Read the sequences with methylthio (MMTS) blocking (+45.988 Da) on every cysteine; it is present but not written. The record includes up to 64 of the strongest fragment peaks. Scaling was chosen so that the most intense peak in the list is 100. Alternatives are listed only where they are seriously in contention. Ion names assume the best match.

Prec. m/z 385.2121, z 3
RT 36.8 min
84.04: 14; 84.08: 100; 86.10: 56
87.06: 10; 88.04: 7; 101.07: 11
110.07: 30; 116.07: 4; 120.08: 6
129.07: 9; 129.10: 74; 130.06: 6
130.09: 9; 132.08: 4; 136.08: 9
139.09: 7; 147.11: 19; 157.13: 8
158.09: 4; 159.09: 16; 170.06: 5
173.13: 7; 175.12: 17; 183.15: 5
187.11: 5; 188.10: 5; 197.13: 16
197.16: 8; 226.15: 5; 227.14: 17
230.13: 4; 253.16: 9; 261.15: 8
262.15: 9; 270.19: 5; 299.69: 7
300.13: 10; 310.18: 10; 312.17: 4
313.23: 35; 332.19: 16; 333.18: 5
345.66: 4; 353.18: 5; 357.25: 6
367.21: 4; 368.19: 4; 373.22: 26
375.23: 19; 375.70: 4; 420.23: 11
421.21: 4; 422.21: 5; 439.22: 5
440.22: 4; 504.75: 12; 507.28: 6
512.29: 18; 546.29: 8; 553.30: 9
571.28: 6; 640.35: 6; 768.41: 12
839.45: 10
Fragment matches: 175.12 [y1 +R]; 262.15 [y2 +S]; 375.23 [y3 +L]; 512.29 [y4 +H]; 640.35 [y5 +Q]; 768.41 [y7 +GA]; 839.45 [y8 +A]; 420.23 [y8++]; 158.09 [b2++ +KW]; 312.17 [y5-NH3++]; 504.75 [y9-NH3++]; 84.04 [immonium Q-NH3]; 84.08 [immonium K-NH3]; 86.10 [immonium L/I]; 101.07 [immonium Q]; 110.07 [immonium H]; 159.09 [immonium W]
Assignment: KWAGAQHLSR
Confidence: secure, 99%
Alternative assignments: none found
Intensity explained: 44%
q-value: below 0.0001
Neutral mass: 1152.614 Da
Residues the ladder does not order: K1-W2, G4-A5

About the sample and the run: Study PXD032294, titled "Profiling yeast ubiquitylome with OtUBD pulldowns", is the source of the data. Sampled organism(s): Saccharomyces cerevisiae. The sample: material: whole cell lysate, affinity pulldown eluate; medium: YPD; time: mid-exponential phase. Proteins were cut into peptides with trypsin. The instrument in this experiment was Q Exactive.